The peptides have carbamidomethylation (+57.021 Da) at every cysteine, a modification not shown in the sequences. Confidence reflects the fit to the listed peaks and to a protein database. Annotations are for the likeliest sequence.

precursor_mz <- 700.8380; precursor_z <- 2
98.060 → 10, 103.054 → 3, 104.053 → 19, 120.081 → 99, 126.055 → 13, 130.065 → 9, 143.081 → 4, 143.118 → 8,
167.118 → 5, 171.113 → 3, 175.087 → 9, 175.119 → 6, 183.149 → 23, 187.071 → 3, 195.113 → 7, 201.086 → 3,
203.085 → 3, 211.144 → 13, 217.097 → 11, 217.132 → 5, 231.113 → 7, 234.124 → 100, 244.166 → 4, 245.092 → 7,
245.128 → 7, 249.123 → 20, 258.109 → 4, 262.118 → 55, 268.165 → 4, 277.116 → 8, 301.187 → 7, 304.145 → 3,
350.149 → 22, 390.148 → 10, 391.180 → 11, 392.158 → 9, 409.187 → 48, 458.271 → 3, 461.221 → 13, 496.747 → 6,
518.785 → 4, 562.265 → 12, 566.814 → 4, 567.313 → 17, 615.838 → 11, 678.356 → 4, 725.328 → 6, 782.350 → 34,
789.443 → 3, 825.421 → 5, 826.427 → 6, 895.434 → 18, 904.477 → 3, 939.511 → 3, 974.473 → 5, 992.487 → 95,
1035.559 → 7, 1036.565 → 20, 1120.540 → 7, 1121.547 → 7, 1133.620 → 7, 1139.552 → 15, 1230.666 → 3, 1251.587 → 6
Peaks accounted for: 120.081 (imm(F)) | 143.118 (int. LG-28) | 171.113 (int. LG) | 183.149 (int. PL-28) | 211.144 (int. PL) | 217.132 (int. FP-28) | 234.124 (a(2)) | 244.166 (y(2)) | 245.092 (b(2)-17) | 245.128 (int. FP) | 262.118 (b(2)) | 268.165 (int. PLG) | 301.187 (y(3)) | 391.180 (b(3)-18) | 392.158 (b(3)-17) | 409.187 (b(3)) | 461.221 (y(4)) | 496.747 (y(9)^2) | 562.265 (y(5)) | 725.328 (y(6)) | 782.350 (y(7)) | 895.434 (y(8)) | 974.473 (y(9)-18) | 992.487 (y(9)) | 1121.547 (y(10)-18) | 1139.552 (y(10))
Putative IDs: {"NFFPLGYTCGPK": 0.99}
Mods: only the fixed ones; Molecular formula: C66H93N15O17S; Matched intensity: 68%; Bond coverage: 9 of 11; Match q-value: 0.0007; Protein: Uncharacterized protein (LtaPh_3120600, A0A640KP81); Protein's organism: Leishmania tarentolae; Observed mass: 1399.661 Da; Termini: one end was not made by the enzyme; Order not shown by the fragments: N1-F2, P11-K12

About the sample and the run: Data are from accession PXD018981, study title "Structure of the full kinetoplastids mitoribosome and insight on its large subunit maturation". The study covers Leishmania tarentolae and Trypanosoma cruzi cruzi. The enzyme used for digestion was trypsin. These spectra were measured on Q Exactive.